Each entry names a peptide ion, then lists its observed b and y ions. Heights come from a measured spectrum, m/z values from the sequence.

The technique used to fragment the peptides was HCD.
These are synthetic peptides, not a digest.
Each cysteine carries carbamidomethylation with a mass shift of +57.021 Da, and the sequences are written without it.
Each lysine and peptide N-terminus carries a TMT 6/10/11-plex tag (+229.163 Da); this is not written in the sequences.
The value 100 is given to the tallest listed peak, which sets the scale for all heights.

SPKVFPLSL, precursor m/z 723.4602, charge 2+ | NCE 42
[
{132.1019, 4} y1+
{219.1339, 8} y2+
{317.2022, 32} b1+
{332.2180, 2} y3+
{429.2708, 7} y4+
{435.7943, 54} b4++
{509.3285, 100} b5++
{557.8549, 10} b6++
{576.3392, 3} y5+
{614.3969, 19} b7++
{657.9129, 3} b8++
{771.5129, 14} b3+
{870.5813, 11} b4+
{1017.6497, 6} b5+
{1129.7183, 4} y8+
]

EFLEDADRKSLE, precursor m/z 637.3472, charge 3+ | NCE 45
[
{148.0604, 15} y1+
{261.1445, 3} y2+
{359.2128, 100} b1+
{431.2714, 38} y5++
{488.7849, 4} y6++
{506.2812, 93} b2+
{524.3034, 61} y7++
{581.8169, 11} y8++
{603.3036, 6} b8++
{619.3653, 47} b3+
{702.8802, 4} y10++
{705.4344, 23} y4+
{748.4079, 30} b4+
{776.4144, 6} y11++
{863.4348, 51} b5+
{934.4719, 4} b6+
{1049.4989, 11} b7+
]

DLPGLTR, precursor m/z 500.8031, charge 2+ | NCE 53
[
{175.1190, 44} y1+
{272.1661, 2} y5++
{276.1666, 5} y2+
{345.1971, 100} b1+
{389.2507, 2} y3+
{446.2722, 4} y4+
{458.2812, 40} b2+
{543.3250, 9} y5+
{555.3340, 11} b3+
{612.3555, 21} b4+
{656.4090, 12} y6+
]

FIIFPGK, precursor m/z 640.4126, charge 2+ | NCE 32
[
{339.2128, 2} y4++
{376.2757, 15} y1+
{377.2386, 82} b1+
{433.2972, 6} y2+
{490.3227, 62} b2+
{530.3500, 100} y3+
{603.4067, 38} b3+
{677.4184, 27} y4+
{750.4752, 19} b4+
{790.5024, 14} y5+
{903.5865, 5} y6+
]